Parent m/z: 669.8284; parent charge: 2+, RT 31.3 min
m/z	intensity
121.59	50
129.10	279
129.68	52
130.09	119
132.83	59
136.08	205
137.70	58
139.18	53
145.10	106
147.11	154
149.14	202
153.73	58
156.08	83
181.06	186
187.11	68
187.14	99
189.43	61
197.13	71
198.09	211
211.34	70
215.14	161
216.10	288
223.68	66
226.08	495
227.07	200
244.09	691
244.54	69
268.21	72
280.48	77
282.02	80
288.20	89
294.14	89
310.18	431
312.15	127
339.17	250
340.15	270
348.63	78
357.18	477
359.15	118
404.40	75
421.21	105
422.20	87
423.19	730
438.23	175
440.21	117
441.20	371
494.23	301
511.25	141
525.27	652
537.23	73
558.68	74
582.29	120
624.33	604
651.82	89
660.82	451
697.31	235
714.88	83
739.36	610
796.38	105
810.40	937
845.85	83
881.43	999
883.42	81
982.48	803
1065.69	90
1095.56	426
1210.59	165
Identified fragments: 129.10 is y(1)-H2O, 130.09 is y(1)-NH3, 136.08 is Y immonium, 147.11 is y(1), 187.11 is internal VS, 187.14 is internal LT-CO, 197.13 is internal LT-H2O, 215.14 is internal LT, 216.10 is a(2), 226.08 is b(2)-H2O, 227.07 is b(2)-NH3, 244.09 is b(2), 310.18 is y(2), 339.17 is b(3)-H2O, 340.15 is b(3)-NH3, 357.18 is b(3), 359.15 is internal TAAD, 421.21 is y(3)-NH3, 438.23 is y(3), 440.21 is b(4)-H2O, 441.20 is b(4)-NH3, 511.25 is b(5)-H2O, 525.27 is y(4), 582.29 is b(6)-H2O, 624.33 is y(5), 660.82 is p-H2O^2+, 697.31 is b(7)-H2O, 739.36 is y(6), 796.38 is b(8)-H2O, 810.40 is y(7), 881.43 is y(8), 883.42 is b(9)-H2O, 982.48 is y(9), 1095.56 is y(10), 1210.59 is y(11)
Ranked matches:
1) QDLTAADVSQYK, probability 0.99
Chemical formula: C57H91N15O22
Matched intensity: 76%
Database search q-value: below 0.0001
Protein match: GldO (gldO, A5FIT2)
Residues: 191-202
Protein's organism: Flavobacterium johnsoniae
Residues the ladder does not order: none

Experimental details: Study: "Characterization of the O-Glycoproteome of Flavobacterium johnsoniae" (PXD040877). The analysed material came from Flavobacterium johnsoniae UW101. Experimental condition: strain: UW101; extract: SDS-PAGE gel bands, trypsin digest. Digestion protease: trypsin. Analysis was carried out on Orbitrap Fusion Lumos.